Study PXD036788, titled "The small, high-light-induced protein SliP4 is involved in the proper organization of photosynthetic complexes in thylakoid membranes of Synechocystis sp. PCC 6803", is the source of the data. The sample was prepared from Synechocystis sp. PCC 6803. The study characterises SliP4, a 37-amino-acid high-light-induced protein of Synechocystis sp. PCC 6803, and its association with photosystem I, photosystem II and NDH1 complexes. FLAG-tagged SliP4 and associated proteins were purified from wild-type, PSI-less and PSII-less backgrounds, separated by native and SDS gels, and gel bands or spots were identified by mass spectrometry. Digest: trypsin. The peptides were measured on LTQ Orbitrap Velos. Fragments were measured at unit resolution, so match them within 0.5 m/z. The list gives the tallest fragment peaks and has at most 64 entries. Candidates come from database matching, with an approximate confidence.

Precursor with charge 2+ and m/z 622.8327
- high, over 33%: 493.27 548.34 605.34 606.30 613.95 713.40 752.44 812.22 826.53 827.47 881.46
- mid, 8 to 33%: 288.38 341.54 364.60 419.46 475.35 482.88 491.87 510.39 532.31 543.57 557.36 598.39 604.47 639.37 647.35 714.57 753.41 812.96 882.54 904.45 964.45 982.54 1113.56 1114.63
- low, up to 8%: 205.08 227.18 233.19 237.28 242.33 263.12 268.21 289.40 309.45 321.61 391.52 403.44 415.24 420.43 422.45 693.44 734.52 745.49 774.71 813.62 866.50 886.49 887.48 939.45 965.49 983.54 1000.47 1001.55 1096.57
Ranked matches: {"LINPNSIETML": "99%"}
Elemental formula: C54H93N13O18S; Calculated monoisotopic mass: 1243.6482 Da; Precursor error: +2.1 ppm; Backbone bonds with an ion: 8 of 10; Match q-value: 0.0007; Source protein: Uncharacterized PIN and TRAM-domain containing protein slr1972 (slr1972, P74117); Location: 140-150; Species: Synechocystis sp.; Termini: one end was not made by the enzyme
Marked peaks: {"227.18": "b2", "263.12": "y2", "493.27": "y4", "606.30": "y5", "613.95": "precursor-H2O++", "639.37": "b6", "693.44": "y6", "734.52": "b7-H2O", "752.44": "b7", "753.41": "b7 isotope", "881.46": "b8", "882.54": "b8 isotope", "886.49": "y8-H2O", "904.45": "y8", "964.45": "b9-H2O", "982.54": "b9", "983.54": "b9 isotope", "1000.47": "y9-H2O", "1096.57": "b10-NH3", "1113.56": "b10", "1114.63": "b10 isotope"}